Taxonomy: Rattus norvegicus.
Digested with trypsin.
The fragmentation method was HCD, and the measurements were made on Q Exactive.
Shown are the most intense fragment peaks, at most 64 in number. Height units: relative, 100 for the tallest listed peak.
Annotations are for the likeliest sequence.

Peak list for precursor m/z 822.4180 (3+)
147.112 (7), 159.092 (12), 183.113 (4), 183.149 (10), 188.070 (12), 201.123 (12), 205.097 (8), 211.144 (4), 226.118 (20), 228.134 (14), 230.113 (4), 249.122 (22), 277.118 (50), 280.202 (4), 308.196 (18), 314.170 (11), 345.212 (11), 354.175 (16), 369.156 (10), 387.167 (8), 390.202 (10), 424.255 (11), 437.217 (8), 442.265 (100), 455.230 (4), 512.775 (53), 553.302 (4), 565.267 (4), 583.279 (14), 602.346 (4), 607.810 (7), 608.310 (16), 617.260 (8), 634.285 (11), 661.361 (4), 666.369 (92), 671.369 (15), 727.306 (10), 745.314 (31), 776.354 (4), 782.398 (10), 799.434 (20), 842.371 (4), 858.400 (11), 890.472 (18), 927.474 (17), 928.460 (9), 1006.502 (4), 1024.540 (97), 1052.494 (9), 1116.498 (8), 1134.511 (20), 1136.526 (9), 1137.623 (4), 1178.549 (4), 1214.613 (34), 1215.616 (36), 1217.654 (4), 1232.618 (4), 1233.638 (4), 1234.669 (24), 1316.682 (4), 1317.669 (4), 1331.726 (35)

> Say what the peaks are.
  147.112 y1
  345.212 y3
  442.265 y4
  671.369 y6
  799.434 y7
  1024.540 y9
  512.775 y9++
  1137.623 y10
  1234.669 y11
  1331.726 y12
  666.369 y12++
  277.118 b2
  390.202 b3
  776.354 b7
  1134.511 b10
  424.255 y4-H2O
  553.302 y5-NH3
  782.398 y7-NH3
  1217.654 y11-NH3
  1116.498 b10-H2O
  249.122 a2
  183.149 internal LP-CO
  211.144 internal LP
  226.118 internal QP
  230.113 internal QT
  308.196 internal PPL
  354.175 internal PQQ
  387.167 internal PMGT
  583.279 internal PQQTQ
  617.260 internal PMGTTE
  661.361 internal PPLPQQ

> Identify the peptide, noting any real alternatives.
FELPMGTTEQPPLPQQTQPPTK
How sure: 99%

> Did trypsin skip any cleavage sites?
No, none.

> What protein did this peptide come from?
Cleavage and polyadenylation specificity factor subunit 4 (Cpsf4, Q5FVR7), residues 169 to 190; it is shared, with other genes numbering 2.

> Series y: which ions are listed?
y1, y3, y4, y6, y7, y9, y10, y11 and y12.

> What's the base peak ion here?
m/z 442.265 represents y4, namely the last 4 residues (PPTK), charge 1+.